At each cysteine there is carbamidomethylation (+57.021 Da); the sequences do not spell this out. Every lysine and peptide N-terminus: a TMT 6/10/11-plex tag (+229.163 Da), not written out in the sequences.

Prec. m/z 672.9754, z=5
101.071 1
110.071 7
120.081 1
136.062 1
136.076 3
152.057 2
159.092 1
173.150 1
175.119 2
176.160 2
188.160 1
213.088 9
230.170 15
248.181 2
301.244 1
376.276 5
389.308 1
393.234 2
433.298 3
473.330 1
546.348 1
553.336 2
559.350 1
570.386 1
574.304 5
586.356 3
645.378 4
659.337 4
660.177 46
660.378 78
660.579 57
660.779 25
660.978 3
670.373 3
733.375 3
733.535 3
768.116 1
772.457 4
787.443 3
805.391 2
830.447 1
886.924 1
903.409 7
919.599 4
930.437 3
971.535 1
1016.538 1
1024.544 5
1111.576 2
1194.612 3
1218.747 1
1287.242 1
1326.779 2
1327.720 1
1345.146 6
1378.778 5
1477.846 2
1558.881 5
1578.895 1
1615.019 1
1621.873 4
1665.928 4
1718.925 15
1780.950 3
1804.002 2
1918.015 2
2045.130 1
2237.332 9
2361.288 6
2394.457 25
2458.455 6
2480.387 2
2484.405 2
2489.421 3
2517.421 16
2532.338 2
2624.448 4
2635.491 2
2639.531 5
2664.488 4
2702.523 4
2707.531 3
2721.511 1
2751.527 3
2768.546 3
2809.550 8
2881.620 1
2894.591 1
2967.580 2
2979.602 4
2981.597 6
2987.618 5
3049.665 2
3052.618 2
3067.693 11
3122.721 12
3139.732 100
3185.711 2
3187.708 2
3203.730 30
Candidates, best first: {"WQDEDGKKQLEKDFSSM[+15.9949]K": 0.90}
Precursor mass error: -0.1 ppm
Organism: Homo sapiens
Neutral mass: 3359.841 Da
What each peak is: {"Imm-Q": 101.071, "Imm-F": 120.081, "Imm-W": 159.092, "intact tag": 230.170, "y1": 376.276, "y3-CH4SO": 546.348, "b3": 659.337, "prec-CH4SO^5": 660.177, "prec-CH4SO^5 M+1": 660.378, "prec-CH4SO^5 M+2": 660.579, "prec-CH4SO^5 M+3": 660.779, "b5": 903.409, "y14^2": 1287.242, "b11": 2045.130, "y13-CH4SO": 2394.457, "y13": 2458.455, "a13": 2489.421, "b13": 2517.421, "b14": 2664.488, "y15": 2702.523, "b15": 2751.527, "y17-CH4SO": 2881.620, "b17-H2O": 2967.580}

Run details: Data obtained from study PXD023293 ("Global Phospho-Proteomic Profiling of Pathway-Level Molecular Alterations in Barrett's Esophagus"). The sample derives from Homo sapiens. Experimental condition: material: esophageal biopsy; multiplexed: Barrett's esophagus, paired adjacent normal and non-Barrett's control biopsies. The protease used was trypsin. Acquisition was done on Q Exactive HF-X. Note that fragments of known charge are reported as if singly charged.